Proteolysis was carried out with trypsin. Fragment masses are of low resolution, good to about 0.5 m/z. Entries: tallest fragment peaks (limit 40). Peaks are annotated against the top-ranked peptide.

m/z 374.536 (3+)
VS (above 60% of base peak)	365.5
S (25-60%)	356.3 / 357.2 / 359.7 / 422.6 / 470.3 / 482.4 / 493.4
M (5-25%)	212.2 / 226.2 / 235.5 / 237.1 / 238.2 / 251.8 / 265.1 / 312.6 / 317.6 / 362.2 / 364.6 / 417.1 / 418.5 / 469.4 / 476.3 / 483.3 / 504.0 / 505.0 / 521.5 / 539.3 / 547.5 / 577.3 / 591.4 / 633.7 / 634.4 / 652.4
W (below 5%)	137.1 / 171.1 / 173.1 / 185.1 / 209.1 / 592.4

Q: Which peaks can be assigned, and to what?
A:
470.3: y4
312.6: y8^3
652.4: b6
469.4: b9^2
504.0: y9^2
634.4: b6-H2O
539.3: b5
185.1: y1

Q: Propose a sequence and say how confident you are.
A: DAHQSLLATR[Label:13C(6)15N(4)] (confidence 99%)